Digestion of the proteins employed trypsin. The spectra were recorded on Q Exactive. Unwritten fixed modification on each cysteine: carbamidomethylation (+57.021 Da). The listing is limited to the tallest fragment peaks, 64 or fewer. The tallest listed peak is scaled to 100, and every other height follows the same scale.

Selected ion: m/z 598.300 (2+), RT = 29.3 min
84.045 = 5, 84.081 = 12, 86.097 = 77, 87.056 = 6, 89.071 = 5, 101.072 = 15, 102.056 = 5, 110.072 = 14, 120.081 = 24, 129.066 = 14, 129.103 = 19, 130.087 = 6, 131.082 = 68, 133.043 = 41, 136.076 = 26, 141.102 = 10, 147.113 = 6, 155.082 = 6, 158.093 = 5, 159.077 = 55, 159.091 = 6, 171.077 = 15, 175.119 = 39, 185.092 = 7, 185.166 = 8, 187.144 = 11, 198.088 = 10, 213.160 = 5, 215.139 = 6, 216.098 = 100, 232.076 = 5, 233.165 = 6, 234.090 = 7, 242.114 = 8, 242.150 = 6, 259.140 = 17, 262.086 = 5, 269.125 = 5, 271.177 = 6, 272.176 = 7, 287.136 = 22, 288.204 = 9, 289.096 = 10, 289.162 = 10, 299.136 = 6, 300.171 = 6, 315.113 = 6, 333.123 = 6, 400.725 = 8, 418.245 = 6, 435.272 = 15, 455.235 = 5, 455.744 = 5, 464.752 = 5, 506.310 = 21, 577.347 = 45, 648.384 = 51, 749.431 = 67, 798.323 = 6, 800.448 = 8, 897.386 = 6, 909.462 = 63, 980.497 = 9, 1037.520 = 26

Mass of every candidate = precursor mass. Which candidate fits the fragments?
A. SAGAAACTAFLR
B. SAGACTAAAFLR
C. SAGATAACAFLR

The answer is B. Series b and y, matched ions: 11 for A, 14 for B and 11 for C.

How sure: almost certain, 99%
Peak assignments:
* 216.098 = b3
* 86.097 = imm L/I
* 131.082 = a2
* 749.431 = y7
* 909.462 = y8
* 159.077 = b2
* 648.384 = y6
* 577.347 = y5
* 133.043 = imm C(cam)
* 175.119 = y1
* 1037.520 = y10
* 120.081 = imm F
* 287.136 = b4
* 506.310 = y4
* 259.140 = a4
* 435.272 = y3
* 101.072 = internal AG-CO
* 129.066 = internal AG
* 198.088 = b3-H2O
* 289.096 = internal GAC
* 288.204 = y2
* 980.497 = y9
* 234.090 = internal CT-CO
* 315.113 = internal ACT-H2O
* 333.123 = internal ACT
* 271.177 = y2-NH3
* 418.245 = y3-NH3
* 232.076 = internal AC
* 262.086 = internal CT
* 158.093 = y1-NH3
* 455.235 = y8 2+
* 269.125 = b4-H2O